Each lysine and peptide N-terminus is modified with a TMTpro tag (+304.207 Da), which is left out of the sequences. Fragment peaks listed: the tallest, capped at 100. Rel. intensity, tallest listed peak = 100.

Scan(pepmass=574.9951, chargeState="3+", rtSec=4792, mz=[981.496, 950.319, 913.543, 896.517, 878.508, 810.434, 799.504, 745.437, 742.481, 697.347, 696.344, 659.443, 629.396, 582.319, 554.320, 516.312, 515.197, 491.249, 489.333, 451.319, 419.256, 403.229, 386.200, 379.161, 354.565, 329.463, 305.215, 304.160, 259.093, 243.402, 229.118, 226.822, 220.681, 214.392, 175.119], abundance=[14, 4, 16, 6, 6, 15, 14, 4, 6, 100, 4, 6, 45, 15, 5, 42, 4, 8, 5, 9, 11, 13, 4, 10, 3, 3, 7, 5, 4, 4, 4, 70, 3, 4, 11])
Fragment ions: 175.119 [y1 +R], 304.160 [y2 +E], 403.229 [y3 +V], 516.312 [y4 +L], 629.396 [y5 +I], 742.481 [y6 +L], 799.504 [y7 +G], 913.543 [y8 +N], 419.256 [b2 +GG], 582.319 [b3 +Y], 697.347 [b4 +D], 810.434 [b5 +I], 981.496 [b7 +NG], 386.200 [y3-NH3], 896.517 [y8-NH3], 554.320 [a3], 229.118 [internal DI], 305.215 [tag ion]
Proposed peptide: GGYDINGLILVER
Match probability: 0.99
Alternative assignments: none found
Molecular formula: C71[13C]7H128N18[15N]2O23; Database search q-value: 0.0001; Precursor neutral mass: 1721.963 Da; Order not shown by the fragments: G1-G2

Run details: Protease used: trypsin. Tandem mass spectra were obtained on Orbitrap Fusion Lumos.